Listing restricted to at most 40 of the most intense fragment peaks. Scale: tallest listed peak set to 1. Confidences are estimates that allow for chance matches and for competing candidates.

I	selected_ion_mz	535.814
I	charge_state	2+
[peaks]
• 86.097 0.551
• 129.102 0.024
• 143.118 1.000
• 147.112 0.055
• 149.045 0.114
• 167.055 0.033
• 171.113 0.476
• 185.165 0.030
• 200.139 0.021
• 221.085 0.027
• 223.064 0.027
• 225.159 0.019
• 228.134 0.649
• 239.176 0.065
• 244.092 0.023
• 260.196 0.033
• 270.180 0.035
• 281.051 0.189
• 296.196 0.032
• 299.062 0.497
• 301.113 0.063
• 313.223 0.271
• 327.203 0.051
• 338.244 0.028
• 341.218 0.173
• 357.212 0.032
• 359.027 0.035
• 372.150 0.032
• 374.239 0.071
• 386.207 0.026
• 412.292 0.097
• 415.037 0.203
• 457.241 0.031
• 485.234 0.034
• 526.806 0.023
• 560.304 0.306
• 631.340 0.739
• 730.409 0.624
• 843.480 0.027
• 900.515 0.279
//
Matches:
  GLGLVAGENIK [0.99]
Mods: none; Molecular formula: C47H83N13O15; Calculated mass: 1069.6132 Da; Bonds covered: 8 of 10; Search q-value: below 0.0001; Protein match: Small ribosomal subunit protein uS5 (rps5p, A0A060HQ02); Protein's organism: Nitrososphaera viennensis; Measured neutral mass: 1069.613 Da; Order not shown by the fragments: G1-L2, G7-E8
Fragment assignments: y1 +K 147.112; y2 +I 260.196; y3 +N 374.239; y5 +GE 560.304; y6 +A 631.340; y7 +V 730.409; y9 +GL 900.515; b2 +GL 171.113; b3 +G 228.134; b4 +L 341.218; y1-H2O 129.102; y3-NH3 357.212; a2 143.118; a3 200.139; a4 313.223; prec-H2O^2 526.806; int EN 244.092; int GLV 270.180; int GEN 301.113; int AGEN 372.150; imm(L/I) 86.097

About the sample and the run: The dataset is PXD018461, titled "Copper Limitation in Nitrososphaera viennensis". The sample originates from Nitrososphaera viennensis EN76. The study examines how the soil ammonia-oxidizing archaeon Nitrososphaera viennensis responds to copper limitation induced by the chelator TETA. Transcriptomics compared copper-limited and copper-replete cultures. Proteomics covered only two copper-limited cultures harvested on day 13, with no control proteomes. The proteins were cleaved with trypsin. Instrument used: Q Exactive Plus. These are deconvoluted peaks, so an ion of higher charge, the precursor included, can appear at its 1+ m/z.